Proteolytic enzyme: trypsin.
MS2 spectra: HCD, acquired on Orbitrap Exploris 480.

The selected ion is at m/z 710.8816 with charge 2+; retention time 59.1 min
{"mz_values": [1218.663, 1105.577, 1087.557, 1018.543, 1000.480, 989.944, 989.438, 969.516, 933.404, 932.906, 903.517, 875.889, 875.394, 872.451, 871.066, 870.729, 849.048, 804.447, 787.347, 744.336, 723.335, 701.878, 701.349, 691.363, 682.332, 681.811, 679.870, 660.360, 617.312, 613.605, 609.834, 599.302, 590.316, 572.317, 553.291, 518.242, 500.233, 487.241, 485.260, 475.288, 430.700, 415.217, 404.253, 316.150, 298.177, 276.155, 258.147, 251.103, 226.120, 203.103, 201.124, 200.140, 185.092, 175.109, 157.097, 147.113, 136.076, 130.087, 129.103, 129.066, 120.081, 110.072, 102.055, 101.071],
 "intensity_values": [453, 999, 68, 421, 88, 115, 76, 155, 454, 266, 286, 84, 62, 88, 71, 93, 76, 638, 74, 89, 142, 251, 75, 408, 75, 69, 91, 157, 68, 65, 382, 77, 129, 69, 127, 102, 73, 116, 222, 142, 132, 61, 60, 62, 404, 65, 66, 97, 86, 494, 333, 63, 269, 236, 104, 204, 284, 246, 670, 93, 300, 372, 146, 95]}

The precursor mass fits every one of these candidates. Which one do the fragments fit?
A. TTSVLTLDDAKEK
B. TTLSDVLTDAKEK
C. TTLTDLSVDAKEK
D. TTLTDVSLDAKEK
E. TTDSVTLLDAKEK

TTLSDVLTDAKEK, option B. Looking at matched b and y ions, we get 9 for A, 17 for B, 11 for C, 11 for D and 9 for E.

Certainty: almost certain
Assignments: 102.055 (E immonium) | 129.103 (y1-18) | 130.087 (y1-17) | 147.113 (y1) | 175.109 (a2) | 185.092 (b2-18) | 200.140 (internal AK) | 201.124 (internal LS) | 203.103 (b2) | 258.147 (y2-18) | 276.155 (y2) | 298.177 (b3-18) | 316.150 (internal LSD) | 404.253 (y3) | 415.217 (internal LSDV) | 475.288 (y4) | 500.233 (b5-18) | 518.242 (b5) | 553.291 (y10(2+)) | 590.316 (y5) | 599.302 (b6-18) | 609.834 (y11(2+)) | 617.312 (b6) | 660.360 (y12(2+)) | 691.363 (y6) | 701.878 (precursor-18(2+)) | 804.447 (y7) | 903.517 (y8) | 1018.543 (y9) | 1087.557 (y10-18) | 1105.577 (y10) | 1218.663 (y11)